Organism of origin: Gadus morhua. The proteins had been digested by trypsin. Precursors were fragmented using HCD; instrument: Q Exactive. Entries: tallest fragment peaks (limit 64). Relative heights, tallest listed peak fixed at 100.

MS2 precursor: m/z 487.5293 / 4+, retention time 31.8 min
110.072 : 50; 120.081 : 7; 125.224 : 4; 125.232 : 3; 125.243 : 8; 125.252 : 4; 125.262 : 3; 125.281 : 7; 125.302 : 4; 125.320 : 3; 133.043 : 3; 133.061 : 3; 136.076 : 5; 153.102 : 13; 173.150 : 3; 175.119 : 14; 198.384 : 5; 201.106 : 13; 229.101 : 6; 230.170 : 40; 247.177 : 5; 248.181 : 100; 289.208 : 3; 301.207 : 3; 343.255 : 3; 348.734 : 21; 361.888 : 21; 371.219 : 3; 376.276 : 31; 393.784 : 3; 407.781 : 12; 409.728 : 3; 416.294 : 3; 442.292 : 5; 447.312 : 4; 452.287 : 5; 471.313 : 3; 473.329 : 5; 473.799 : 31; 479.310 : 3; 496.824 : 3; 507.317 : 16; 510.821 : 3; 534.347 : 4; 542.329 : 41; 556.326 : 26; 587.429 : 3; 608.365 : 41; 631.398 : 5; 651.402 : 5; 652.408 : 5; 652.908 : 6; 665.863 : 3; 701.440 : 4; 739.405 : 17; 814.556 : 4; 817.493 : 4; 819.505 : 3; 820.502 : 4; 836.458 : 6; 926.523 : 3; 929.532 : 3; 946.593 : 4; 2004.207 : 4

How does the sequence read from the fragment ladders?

Converting the precursor at m/z 487.5293 (4+) to neutral mass gives 1946.088 Da.

Start at 19.018 (water plus a proton) and follow the y series from the C-terminus:
y1 376.276: +357.258 = K(+229.16)
y2 507.317: +131.041 = M
y3 608.365: +101.048 = T
y4 739.405: +131.040 = M
y5 836.458: +97.053 = P
Last y -> MH+ (whole peptide): 1110.64 = a gap of unknown composition

The b ladder begins at 1.007 (a proton) and is read from the N-terminus:
b1 587.429: +586.422 = K(+229.16) with the terminal +229.16
b3 814.556: +227.127 = maybe A + R, or L/I + N, or Q + V; order not shown

Between the cleavages of b 814.556 and y 836.458, by the precursor mass: 297.09 = maybe C(+57.02) + H; order not shown

Partial sequence: [+229.1629]-K[+229.1629][227.127 Da][297.09 Da]PMTMK[+229.1629].

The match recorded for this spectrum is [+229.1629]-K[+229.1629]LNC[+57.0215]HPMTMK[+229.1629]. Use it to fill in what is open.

227.127 = LN (calculated 227.127)
297.09 = C[+57.0215]H (calculated 297.090)
Its calculated mass is 1946.087 Da, and the precursor gives 1946.088.

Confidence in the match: secure, 99%
Explained peaks:
ion	m/z
imm H	110.072
imm C(cam)	133.043
intact tag	230.170
b5^3	371.219
y1	376.276
b3^2	407.781
y5-18^2	409.728
y2	507.317
b5^2	556.326
b1	587.429
y3	608.365
y4	739.405
b3	814.556
y5	836.458